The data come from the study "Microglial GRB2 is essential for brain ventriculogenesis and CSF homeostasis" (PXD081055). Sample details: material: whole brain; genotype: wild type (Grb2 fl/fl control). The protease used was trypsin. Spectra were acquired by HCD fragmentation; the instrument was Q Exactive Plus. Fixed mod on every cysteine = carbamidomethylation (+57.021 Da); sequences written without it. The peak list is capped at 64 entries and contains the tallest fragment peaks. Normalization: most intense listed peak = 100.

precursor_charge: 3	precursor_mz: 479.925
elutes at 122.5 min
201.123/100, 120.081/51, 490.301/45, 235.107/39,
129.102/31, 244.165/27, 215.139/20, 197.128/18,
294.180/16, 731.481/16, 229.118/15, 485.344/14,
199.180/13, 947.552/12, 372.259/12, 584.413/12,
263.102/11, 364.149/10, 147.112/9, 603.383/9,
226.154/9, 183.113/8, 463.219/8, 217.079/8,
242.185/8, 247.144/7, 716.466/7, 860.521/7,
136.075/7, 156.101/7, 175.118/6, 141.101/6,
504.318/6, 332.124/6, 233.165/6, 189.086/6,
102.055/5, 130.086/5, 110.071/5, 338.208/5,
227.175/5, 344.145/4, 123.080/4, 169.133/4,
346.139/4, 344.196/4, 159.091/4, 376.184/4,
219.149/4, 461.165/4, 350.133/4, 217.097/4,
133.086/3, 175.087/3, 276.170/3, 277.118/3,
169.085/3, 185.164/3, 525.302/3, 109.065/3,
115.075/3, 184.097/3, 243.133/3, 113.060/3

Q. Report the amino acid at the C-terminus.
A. Residue: lysine (K).

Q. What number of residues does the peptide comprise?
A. 12 residues long.

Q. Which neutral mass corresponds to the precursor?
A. With 1.00728 as the proton mass, (m/z − 1.00728) × 3 = 1436.753 Da.

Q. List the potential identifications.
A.
1. DLDFSEFVIKPK (very high)

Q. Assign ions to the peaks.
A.
201.123,a_2
120.081,imm(F)
235.107,int FS
129.102,y_1-H2O
244.165,y_2
731.481,y_6
229.118,b_2
485.344,y_4
947.552,y_8
372.259,y_3
584.413,y_5
263.102,int DF
364.149,int FSE
147.112,y_1
226.154,y_2-H2O
463.219,int LDFS
217.079,int SE
242.185,int IK
247.144,int FV
860.521,y_7
332.124,int DFS-H2O
189.086,int SE-CO
102.055,imm(E)
130.086,y_1-NH3
344.145,b_3
346.139,int FSE-H2O
376.184,int LDF
219.149,int FV-CO
350.133,int DFS
217.097,int FS-H2O
277.118,int EF

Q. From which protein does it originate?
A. Ubiquitin carboxyl-terminal hydrolase 11 (Usp11, Q99K46), residues 810 to 821.

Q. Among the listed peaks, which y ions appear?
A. y1, y2, y3, y4, y5, y6, y7 and y8.